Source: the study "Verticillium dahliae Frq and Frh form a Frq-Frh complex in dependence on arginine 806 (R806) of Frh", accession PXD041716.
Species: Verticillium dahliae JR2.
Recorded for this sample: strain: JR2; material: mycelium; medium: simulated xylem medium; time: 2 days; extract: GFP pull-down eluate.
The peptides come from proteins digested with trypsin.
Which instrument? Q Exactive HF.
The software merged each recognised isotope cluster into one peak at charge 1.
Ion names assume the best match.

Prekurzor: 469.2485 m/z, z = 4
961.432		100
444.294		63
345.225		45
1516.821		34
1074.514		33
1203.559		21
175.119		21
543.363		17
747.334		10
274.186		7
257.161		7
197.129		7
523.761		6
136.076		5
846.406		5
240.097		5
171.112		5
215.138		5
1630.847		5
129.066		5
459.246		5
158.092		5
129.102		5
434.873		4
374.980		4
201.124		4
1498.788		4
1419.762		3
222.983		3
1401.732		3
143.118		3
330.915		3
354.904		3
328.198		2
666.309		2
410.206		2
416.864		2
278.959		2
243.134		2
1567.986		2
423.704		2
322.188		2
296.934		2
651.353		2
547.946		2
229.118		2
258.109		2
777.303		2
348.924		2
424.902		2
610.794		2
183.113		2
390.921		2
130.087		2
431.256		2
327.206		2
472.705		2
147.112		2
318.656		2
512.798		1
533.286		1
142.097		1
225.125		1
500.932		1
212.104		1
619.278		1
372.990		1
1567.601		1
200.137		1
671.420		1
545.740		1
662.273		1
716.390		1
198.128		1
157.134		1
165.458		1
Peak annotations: b8+ (961.432); y4+ (444.294); y3+ (345.225); b9+ (1074.514); b10+ (1203.559); y1+ (175.119); y5+ (543.363); b6+ (747.334); y2+ (274.186); y2-NH3+ (257.161); b7+ (846.406); internal-EQ-H2O (240.097); internal-VA (171.112); internal-LE-CO (215.138); b4+ (459.246); y1-NH3+ (158.092); internal-DL-CO (201.124); internal-VA-CO (143.118); y3-NH3+ (328.198); b11++ (666.309); internal-LE (243.134); b7++ (423.704); b3+ (322.188); internal-DL (229.118); internal-EQ (258.109); b8-NH3++ (472.705); internal-LE-H2O (225.125); b5+ (619.278); y6+ (671.420); a2+ (157.134)
Interpretation: IAHHC[+57.0215]QVDLEQVVAVR [very high]
Modified residues: carbamidomethylation on C5; Molecular formula: C80H132N26O24S; Precursor error: +1.1 ppm; Intensity explained: 73%; Backbone bonds with an ion: 13 of 15; Organism: Verticillium dahliae; Order not shown by the fragments: I1-H3